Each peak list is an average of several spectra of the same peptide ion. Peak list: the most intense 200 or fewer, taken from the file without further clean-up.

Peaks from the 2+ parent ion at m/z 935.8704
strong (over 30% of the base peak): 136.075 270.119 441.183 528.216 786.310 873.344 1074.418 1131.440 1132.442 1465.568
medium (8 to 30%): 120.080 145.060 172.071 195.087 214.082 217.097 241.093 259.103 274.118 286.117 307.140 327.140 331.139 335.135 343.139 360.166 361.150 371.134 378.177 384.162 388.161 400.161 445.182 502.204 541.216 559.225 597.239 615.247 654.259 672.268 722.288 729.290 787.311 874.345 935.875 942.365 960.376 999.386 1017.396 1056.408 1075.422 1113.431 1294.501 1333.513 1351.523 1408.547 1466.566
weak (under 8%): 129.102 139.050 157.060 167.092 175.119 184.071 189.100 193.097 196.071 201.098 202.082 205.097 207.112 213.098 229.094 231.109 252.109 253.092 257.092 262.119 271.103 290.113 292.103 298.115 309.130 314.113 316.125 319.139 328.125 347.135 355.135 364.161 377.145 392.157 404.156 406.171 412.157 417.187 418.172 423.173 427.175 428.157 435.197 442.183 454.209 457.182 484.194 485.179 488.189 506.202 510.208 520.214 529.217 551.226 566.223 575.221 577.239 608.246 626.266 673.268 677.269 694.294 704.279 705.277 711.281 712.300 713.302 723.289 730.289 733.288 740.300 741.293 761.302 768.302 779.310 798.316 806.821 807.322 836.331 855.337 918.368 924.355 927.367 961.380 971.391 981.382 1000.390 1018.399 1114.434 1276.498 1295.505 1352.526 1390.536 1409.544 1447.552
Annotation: 120.080 -> F immonium, 136.075 -> Y immonium, 145.060 -> internal GS, 167.092 -> internal GH-CO, 172.071 -> b3, 184.071 -> internal GGS-H2O, 195.087 -> internal GH, 202.082 -> internal GGS, 205.097 -> internal FG, 231.109 -> a4, 241.093 -> b4-H2O, 252.109 -> y3-H2O, 259.103 -> b4, 262.119 -> internal FGG, 270.119 -> y3, 309.130 -> y4-H2O, 319.139 -> internal FGGG, 327.140 -> y4, 335.135 -> internal GGGY, 378.177 -> a5, 384.162 -> y5, 388.161 -> b5-H2O, 406.171 -> b5, 441.183 -> y6, 442.183 -> y6 isotope, 445.182 -> b6-H2O, 502.204 -> b7-H2O, 510.208 -> y7-H2O, 520.214 -> b7, 528.216 -> y7, 529.217 -> y7 isotope, 559.225 -> b8-H2O, 566.223 -> y16++, 577.239 -> b8, 597.239 -> y8-H2O, 615.247 -> y8, 654.259 -> y9-H2O, 672.268 -> y9, 673.268 -> y9 isotope, 711.281 -> y10-H2O, 712.300 -> a9, 713.302 -> a9 isotope, 722.288 -> b9-H2O, 723.289 -> b9-H2O isotope, 729.290 -> y10, 730.289 -> y10 isotope, 733.288 -> y20++, 740.300 -> b9, 768.302 -> y11-H2O, 779.310 -> b10-H2O, 786.310 -> y11, 787.311 -> y11 isotope, 806.821 -> y21++, 807.322 -> y21++ isotope, 836.331 -> b11-H2O, 855.337 -> y12-H2O, 873.344 -> y12, 874.345 -> y12 isotope, 935.875 -> parent++, 942.365 -> y13-H2O, 960.376 -> y13, 961.380 -> y13 isotope, 999.386 -> y14-H2O, 1000.390 -> y14-H2O isotope, 1017.396 -> y14, 1018.399 -> y14 isotope, 1056.408 -> y15-H2O, 1074.418 -> y15, 1075.422 -> y15 isotope, 1113.431 -> y16-H2O, 1114.434 -> y16-H2O isotope, 1131.440 -> y16, 1132.442 -> y16 isotope, 1276.498 -> y17-H2O, 1294.501 -> y17, 1295.505 -> y17 isotope, 1333.513 -> y18-H2O, 1351.523 -> y18, 1352.526 -> y18 isotope, 1390.536 -> y19-H2O, 1408.547 -> y19, 1409.544 -> y19 isotope, 1447.552 -> y20-H2O, 1465.568 -> y20, 1466.566 -> y20 isotope
Likeliest peptide: GGGSFGGGYGGGSSGGGSSGGGHGG
Assignment confidence: very strong
Elemental formula: C73H103N27O32 | Calculated mass: 1869.7262 Da | Share of listed intensity explained: 76% | Protein: Keratin, type I cytoskeletal 10 (KRT10, P13645) | Position in protein: 465-489 | Protein's organism: Homo sapiens

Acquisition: The sample was prepared from Homo sapiens. The spectra were recorded with HCD fragmentation.